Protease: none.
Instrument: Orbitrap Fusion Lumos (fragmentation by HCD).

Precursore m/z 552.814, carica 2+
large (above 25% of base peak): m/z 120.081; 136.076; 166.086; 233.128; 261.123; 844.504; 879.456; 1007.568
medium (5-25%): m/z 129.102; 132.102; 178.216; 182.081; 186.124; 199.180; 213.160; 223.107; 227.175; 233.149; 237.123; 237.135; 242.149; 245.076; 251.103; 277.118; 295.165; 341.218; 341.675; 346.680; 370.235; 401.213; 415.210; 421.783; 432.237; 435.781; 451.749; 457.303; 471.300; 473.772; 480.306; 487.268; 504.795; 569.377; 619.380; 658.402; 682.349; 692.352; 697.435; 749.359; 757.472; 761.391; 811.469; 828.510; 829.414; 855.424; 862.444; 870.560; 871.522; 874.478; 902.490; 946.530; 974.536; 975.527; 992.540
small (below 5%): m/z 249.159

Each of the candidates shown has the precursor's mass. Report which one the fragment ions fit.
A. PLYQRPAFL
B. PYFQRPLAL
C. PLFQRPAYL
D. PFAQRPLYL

Answer: B (PYFQRPLAL). Matching the b and y ions to the spectrum gives 3 for A, 11 for B, 4 for C and 4 for D.

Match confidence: almost certain
What each peak is:
120.081 → F immonium
132.102 → y1
136.076 → Y immonium
233.128 → a2
261.123 → b2
346.680 → b5^2+
432.237 → internal-FQR
451.749 → b7^2+
487.268 → b8^2+
569.377 → y5
692.352 → b5
697.435 → y6
844.504 → y7
902.490 → b7
1007.568 → y8